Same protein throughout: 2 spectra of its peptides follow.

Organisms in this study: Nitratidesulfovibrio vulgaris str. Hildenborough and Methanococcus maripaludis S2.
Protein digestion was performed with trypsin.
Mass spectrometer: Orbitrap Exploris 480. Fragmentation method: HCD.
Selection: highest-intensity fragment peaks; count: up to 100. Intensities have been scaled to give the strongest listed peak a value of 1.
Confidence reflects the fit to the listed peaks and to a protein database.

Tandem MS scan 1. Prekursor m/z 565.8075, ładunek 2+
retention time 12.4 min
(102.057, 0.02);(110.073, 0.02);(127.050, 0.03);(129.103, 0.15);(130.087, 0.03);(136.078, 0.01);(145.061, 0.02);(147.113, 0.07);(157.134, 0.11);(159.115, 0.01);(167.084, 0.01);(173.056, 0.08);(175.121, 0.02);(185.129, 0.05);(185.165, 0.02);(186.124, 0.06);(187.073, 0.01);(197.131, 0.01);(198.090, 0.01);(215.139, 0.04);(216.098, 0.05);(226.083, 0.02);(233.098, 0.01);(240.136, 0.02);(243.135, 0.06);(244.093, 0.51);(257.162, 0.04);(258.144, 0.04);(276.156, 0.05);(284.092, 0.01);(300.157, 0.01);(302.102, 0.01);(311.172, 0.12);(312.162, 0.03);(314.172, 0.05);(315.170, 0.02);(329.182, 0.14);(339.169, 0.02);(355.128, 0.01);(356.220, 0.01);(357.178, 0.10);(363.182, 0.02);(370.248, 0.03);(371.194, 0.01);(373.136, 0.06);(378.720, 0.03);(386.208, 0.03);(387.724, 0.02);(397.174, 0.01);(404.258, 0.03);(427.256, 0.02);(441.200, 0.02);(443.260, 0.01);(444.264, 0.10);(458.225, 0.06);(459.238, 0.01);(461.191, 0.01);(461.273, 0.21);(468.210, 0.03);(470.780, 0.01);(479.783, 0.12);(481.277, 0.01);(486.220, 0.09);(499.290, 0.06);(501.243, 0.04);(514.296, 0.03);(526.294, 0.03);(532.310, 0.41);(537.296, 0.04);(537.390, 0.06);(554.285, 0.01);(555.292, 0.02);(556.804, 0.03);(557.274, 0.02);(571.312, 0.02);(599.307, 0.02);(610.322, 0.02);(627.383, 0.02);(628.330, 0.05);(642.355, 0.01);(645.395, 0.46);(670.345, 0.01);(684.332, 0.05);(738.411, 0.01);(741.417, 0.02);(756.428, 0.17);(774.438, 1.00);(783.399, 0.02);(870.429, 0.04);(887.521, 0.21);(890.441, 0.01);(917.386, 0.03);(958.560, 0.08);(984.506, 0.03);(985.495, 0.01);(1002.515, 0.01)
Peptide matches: {"GDAIEIAGKEK": "confident, 99%"}
Peaks accounted for:
* 102.06 = E immonium
* 129.10 = y1-H2O
* 130.09 = y1-NH3
* 145.06 = a2
* 147.11 = y1
* 157.13 = int AI-CO
* 173.06 = b2
* 185.13 = int AI
* 186.12 = int GK
* 187.07 = int DA
* 215.14 = int IE-CO
* 216.10 = a3
* 226.08 = b3-H2O
* 243.14 = int IE
* 244.09 = b3
* 257.16 = int AGK
* 258.14 = y2-H2O
* 276.16 = y2
* 300.16 = int DAI
* 314.17 = int AIE
* 315.17 = int GKE
* 329.18 = a4
* 339.17 = b4-H2O
* 356.22 = int IEI
* 357.18 = b4
* 370.25 = int IAGK
* 371.19 = int EIAG
* 378.72 = y7-H2O²⁺
* 387.72 = y7²⁺
* 427.26 = int AIEI
* 443.26 = y4-H2O
* 444.26 = y8²⁺
* 458.23 = a5
* 461.27 = y4
* 468.21 = b5-H2O
* 470.78 = y9-H2O²⁺
* 479.78 = y9²⁺
* 486.22 = b5
* 514.30 = y5-H2O
* 532.31 = y5
* 537.30 = y10²⁺
* 556.80 = prec-H2O²⁺
* 571.31 = a6
* 599.31 = b6
* 627.38 = y6-H2O
* 645.40 = y6
* 670.35 = b7
* 756.43 = y7-H2O
* 774.44 = y7
* 887.52 = y8
* 958.56 = y9
* 984.51 = b10

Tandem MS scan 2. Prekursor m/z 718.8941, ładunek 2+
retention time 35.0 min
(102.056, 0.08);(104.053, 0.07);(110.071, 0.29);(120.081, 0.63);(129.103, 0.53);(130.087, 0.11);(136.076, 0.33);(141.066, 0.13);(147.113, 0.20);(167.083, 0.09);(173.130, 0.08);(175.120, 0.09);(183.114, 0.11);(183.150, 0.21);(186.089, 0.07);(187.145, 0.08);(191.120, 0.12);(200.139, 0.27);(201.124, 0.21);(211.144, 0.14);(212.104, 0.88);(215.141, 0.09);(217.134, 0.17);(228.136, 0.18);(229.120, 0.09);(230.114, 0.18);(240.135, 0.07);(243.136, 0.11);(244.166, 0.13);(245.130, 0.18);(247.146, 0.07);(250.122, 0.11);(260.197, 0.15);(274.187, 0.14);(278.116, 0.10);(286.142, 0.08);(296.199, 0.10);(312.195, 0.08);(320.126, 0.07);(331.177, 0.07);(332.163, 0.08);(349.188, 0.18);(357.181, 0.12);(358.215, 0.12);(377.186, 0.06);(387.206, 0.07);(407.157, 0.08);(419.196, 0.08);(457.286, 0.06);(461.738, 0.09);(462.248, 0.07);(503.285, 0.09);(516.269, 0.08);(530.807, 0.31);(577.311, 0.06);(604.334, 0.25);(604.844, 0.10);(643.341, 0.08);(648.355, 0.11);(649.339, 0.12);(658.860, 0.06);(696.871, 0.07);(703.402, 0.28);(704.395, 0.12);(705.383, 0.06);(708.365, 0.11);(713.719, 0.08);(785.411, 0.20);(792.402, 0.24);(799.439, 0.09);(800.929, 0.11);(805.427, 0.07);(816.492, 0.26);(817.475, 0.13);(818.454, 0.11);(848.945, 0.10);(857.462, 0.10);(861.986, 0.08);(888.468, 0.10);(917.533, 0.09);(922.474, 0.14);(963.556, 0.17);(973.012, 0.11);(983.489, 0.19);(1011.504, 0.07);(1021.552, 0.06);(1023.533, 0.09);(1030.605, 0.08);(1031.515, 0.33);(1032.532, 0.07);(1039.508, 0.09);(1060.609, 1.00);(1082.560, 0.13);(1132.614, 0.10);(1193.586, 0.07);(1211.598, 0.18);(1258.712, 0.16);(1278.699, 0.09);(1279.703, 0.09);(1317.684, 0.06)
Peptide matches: {"GTAFPFIVTGTTPK": "confident, 99%"}
Peaks accounted for:
* 120.08 = F immonium
* 129.10 = y1-H2O
* 130.09 = y1-NH3
* 141.07 = b2-H2O
* 147.11 = y1
* 212.10 = b3-H2O
* 230.11 = b3
* 244.17 = y2
* 349.19 = a4
* 357.18 = int GTTP
* 358.22 = int PFI
* 377.19 = b4
* 457.29 = int PFIV
* 503.29 = y5
* 530.81 = y10²⁺
* 604.33 = y6
* 703.40 = y7
* 816.49 = y8
* 963.56 = y9
* 1060.61 = y10

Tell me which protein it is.
CDC48 cell division cycle protein family member (MMP0176, Q6M0U2, Methanococcus maripaludis).

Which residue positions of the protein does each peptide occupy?
GDAIEIAGKEK (34-44), GTAFPFIVTGTTPK (132-145).

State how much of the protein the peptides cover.
Residue count: 25 covered of 788 total (3%).